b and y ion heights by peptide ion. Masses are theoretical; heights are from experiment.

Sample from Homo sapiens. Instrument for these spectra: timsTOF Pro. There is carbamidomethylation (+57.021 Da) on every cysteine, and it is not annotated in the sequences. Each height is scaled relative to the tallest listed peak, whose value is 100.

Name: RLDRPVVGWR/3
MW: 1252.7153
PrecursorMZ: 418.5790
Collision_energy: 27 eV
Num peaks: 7
270.192 89 b2
385.219 79 b3
418.220 45 y3
517.288 85 y4
616.357 100 y5
638.373 100 b5
713.409 74 y6

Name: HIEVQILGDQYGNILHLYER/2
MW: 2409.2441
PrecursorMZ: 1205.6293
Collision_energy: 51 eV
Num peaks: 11
380.193 100 b3
467.225 76 y3
479.261 45 b4
580.309 75 y4
607.320 69 b5
717.368 76 y5
720.404 63 b6
830.452 59 y6
833.488 51 b7
890.509 94 b8
1057.579 39 y8

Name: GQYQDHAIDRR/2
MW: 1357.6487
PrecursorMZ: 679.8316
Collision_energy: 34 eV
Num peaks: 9
331.220 100 y2
446.247 37 y3
477.209 31 b4
559.331 21 y4
592.236 31 b5
630.368 13 y5
767.427 39 y6
913.416 24 b8
1028.443 28 b9

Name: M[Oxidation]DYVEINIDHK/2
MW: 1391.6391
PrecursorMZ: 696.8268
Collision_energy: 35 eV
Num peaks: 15
263.070 48 b2
284.172 90 y2
399.199 44 y3
426.133 83 b3
512.283 53 y4
525.201 33 b4
626.326 92 y5
654.244 26 b5
739.410 83 y6
767.328 8 b6
868.452 100 y7
881.371 32 b7
967.521 39 y8
1130.584 24 y9
1245.611 22 y10

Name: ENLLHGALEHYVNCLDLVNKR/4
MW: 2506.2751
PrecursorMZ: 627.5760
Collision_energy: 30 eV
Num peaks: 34
244.093 51 b2
258.666 64 y4^2
315.208 49 y5^2
357.177 29 b3
417.257 68 y3
429.264 35 y7^2
470.261 30 b4
509.279 55 y8^2
516.325 68 y4
557.786 78 b10^2
566.301 31 y9^2
615.835 57 y10^2
629.409 86 y5
639.317 55 b11^2
688.852 41 b12^2
697.366 67 y11^2
735.378 67 b7
744.436 100 y6
745.873 62 b13^2
765.896 48 y12^2
825.888 59 b14^2
848.462 20 b8
857.520 25 y7
882.430 44 b15^2
886.959 67 y14^2
922.478 39 y15^2
939.944 50 b16^2
950.989 15 y16^2
977.505 14 b9
1017.551 43 y8
1019.518 46 y17^2
1103.042 49 b19^2
1131.594 34 y9
1132.602 28 y19^2

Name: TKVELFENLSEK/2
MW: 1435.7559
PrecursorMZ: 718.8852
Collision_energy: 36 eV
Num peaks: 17
230.150 40 b2
276.155 6 y2
329.218 54 b3
363.187 13 y3
458.261 42 b4
476.271 24 y4
571.345 28 b5
590.314 29 y5
718.413 19 b6
719.357 100 y6
847.456 5 b7
866.425 34 y7
961.499 11 b8
979.509 21 y8
1074.583 6 b9
1108.552 46 y9
1207.620 11 y10

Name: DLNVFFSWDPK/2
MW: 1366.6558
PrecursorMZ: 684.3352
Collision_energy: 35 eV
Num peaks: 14
229.118 79 b2
244.166 46 y2
343.161 62 b3
359.193 32 y3
442.230 46 b4
545.272 22 y4
589.298 20 b5
632.304 23 y5
736.366 16 b6
779.372 31 y6
823.398 19 b7
926.441 100 y7
1025.509 18 y8
1139.552 13 y9

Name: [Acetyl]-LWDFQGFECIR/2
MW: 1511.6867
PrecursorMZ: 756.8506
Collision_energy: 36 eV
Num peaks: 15
288.203 18 y2
342.181 15 b2
448.234 21 y3
457.208 100 b3
577.276 26 y4
604.277 12 b4
724.345 22 y5
732.335 10 b5
781.366 85 y6
789.357 11 b6
909.425 34 y7
1056.493 11 y8
1065.468 9 b8
1171.520 28 y9
1357.599 11 y10